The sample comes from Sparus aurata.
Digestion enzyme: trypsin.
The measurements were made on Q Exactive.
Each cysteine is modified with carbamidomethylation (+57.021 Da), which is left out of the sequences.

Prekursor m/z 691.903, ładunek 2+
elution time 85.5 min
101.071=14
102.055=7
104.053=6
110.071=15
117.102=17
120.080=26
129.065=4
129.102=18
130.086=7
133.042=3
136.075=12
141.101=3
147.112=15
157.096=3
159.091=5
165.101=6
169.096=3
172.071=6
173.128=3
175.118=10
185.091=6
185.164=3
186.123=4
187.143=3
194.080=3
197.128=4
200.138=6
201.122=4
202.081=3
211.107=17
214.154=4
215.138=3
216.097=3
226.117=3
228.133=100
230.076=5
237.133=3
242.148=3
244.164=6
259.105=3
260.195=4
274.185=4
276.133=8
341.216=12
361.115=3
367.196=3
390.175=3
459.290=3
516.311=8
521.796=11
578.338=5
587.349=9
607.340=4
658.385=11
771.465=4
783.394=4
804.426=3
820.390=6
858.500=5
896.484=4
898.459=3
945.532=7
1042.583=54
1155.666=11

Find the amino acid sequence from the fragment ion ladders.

The 2+ precursor at m/z 691.903 corresponds to a neutral mass of 1381.791 Da.

y ions, from the C-terminus, starting at water plus a proton (19.018):
y1 147.112: +128.094 = K
y2 260.195: +113.083 = L/I
y4 459.290: +199.095 = tentatively A + Q, order unknown
y5 516.311: +57.021 = G
y6 587.349: +71.038 = A
y7 658.385: +71.036 = A
y8 771.465: +113.080 = L/I
y9 858.500: +87.035 = S
y10 945.532: +87.032 = S
y11 1042.583: +97.051 = P
y12 1155.666: +113.083 = L/I
Final y -> MH+: 227.13 = tentatively A + R, or L/I + N, or Q + V, order unknown

From a start of one proton (1.007), the b ions read from the N-terminal end:
b2 228.133: +227.126 = tentatively A + R, or L/I + N, or Q + V, order unknown
b3 341.216: +113.083 = L/I

These singly charged ions give only part of the sequence: [227.126 Da]LPSSLAAG[199.095 Da]LK. L is written for L/I.

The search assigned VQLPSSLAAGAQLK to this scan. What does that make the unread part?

- VQ: calculated 227.127, observed 227.126
- AQ: calculated 199.096, observed 199.095
Calculated mass 1381.793 Da; observed 1381.791 Da.

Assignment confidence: 0.99
Ion assignments: y1 147.112; y2 260.195; y4 459.290; y5 516.311; y6 587.349; y7 658.385; y8 771.465; y9 858.500; y10 945.532; y11 1042.583; y11 2+ 521.796; y12 1155.666; y12 2+ 578.338; b2 228.133; b3 341.216; y1-H2O 129.102; y1-NH3 130.086; b2-NH3 211.107; a2 200.138; int AG 129.065; int PS-CO 157.096; int SL-CO 173.128; int PS 185.091; int SL 201.122; int QL-CO 214.154; int QL 242.148; imm. Q 101.071